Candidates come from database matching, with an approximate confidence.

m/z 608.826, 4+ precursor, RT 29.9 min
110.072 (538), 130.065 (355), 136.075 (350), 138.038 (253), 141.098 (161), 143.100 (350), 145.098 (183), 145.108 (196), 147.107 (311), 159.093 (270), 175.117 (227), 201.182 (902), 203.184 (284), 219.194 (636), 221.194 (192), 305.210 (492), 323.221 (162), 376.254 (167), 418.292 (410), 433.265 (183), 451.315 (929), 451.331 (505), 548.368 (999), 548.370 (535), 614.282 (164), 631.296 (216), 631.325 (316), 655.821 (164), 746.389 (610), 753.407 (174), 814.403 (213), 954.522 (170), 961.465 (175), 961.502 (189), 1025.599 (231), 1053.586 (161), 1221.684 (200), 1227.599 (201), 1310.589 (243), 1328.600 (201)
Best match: [iTRAQ8plex]-AGMSYFHETIWTGVPK[iTRAQ8plex]
How sure: firm
Close rivals: n/a
Modifications: an iTRAQ 8-plex tag on the N-terminus and an iTRAQ 8-plex tag on K16; Chemical formula: C99[13C]14H170N26[15N]2O29S; Theoretical neutral mass: 2431.2820 Da; Share of listed intensity explained: 36%; Backbone bonds with an ion: 8 of 15; Order taken from the database: M3-Y5, H7-E8, I10-V14
Peak identities:
451.32 → y1
548.37 → y2
376.25 → b1
433.27 → b2
814.40 → b5
961.47 → b6
1227.60 → b8
614.28 → b8^2
1328.60 → b9
1310.59 → b9-H2O
655.82 → b9-H2O^2
110.07 → imm H
136.08 → imm Y
159.09 → imm W
305.21 → intact tag

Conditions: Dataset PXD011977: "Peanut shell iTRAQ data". The specimen is from Arachis hypogaea. The sample: run type: fraction series; material: shell; extract: high-pH reversed-phase peptide fraction; itraq channels: mixed treatment conditions. For digestion, trypsin was used. The mass spectrometer was TripleTOF 5600.